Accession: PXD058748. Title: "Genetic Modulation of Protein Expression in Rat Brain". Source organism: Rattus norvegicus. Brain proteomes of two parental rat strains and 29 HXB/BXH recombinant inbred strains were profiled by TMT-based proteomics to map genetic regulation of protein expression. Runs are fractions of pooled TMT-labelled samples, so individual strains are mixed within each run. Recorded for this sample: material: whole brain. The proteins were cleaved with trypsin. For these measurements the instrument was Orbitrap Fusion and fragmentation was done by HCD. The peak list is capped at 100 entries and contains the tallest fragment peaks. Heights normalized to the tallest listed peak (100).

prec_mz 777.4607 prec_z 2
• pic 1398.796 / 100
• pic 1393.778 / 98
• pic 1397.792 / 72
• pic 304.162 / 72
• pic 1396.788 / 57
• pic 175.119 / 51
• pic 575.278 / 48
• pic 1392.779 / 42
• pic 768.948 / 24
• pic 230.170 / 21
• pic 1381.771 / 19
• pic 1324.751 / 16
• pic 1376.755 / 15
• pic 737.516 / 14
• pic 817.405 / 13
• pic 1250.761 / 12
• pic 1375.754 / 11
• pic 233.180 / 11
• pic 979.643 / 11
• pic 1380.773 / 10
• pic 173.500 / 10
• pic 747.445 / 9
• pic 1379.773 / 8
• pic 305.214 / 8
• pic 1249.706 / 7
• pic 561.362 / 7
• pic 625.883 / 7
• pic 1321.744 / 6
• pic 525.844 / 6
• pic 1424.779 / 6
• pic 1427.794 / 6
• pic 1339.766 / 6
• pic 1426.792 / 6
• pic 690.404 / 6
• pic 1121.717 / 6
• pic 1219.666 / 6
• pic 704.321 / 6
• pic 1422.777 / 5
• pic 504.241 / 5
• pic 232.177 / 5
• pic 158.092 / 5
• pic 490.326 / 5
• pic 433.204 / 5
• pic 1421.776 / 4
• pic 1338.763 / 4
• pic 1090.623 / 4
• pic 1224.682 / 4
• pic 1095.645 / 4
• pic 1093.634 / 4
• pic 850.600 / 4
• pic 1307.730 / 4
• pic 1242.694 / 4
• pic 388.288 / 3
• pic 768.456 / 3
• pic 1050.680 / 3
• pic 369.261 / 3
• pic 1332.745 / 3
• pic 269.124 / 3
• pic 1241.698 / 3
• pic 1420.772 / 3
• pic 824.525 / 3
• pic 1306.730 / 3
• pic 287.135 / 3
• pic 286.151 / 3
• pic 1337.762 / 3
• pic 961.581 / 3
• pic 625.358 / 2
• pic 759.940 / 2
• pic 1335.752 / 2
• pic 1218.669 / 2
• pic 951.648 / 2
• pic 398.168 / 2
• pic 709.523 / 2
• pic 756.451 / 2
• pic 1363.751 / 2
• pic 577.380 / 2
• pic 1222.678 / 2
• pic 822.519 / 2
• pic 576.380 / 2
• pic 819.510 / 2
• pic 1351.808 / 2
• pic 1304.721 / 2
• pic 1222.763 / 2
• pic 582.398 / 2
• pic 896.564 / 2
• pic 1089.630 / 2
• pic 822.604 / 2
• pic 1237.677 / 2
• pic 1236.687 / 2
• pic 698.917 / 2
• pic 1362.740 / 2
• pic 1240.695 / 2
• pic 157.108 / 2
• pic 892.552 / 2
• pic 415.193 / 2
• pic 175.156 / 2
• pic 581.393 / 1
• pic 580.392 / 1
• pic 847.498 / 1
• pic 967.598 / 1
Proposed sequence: [TMTpro]-K[TMTpro]LEAAEER, probability 99%
Theoretical neutral mass: 1552.9070 Da
Backbone bonds with an ion: 7 of 7
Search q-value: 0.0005
Observed mass: 1552.907 Da
Order not fixed by the main ion series: none
Identified fragments:
157.108 y1-H2O
158.092 y1-NH3
175.119 y1
286.151 y2-H2O
287.135 y2-NH3
304.162 y2
305.214 tag ion
415.193 y3-H2O
433.204 y3
504.241 y4
525.844 b4^2+
561.362 b5^2+
575.278 y5
625.883 b6^2+
690.404 b7^2+
704.321 y6
709.523 a1
737.516 b1
768.456 p-H2O^2+
768.948 p-NH3^2+
817.405 y7
822.604 a2
850.600 b2
951.648 a3
979.643 b3
1050.680 b4
1121.717 b5
1222.763 a6
1250.761 b6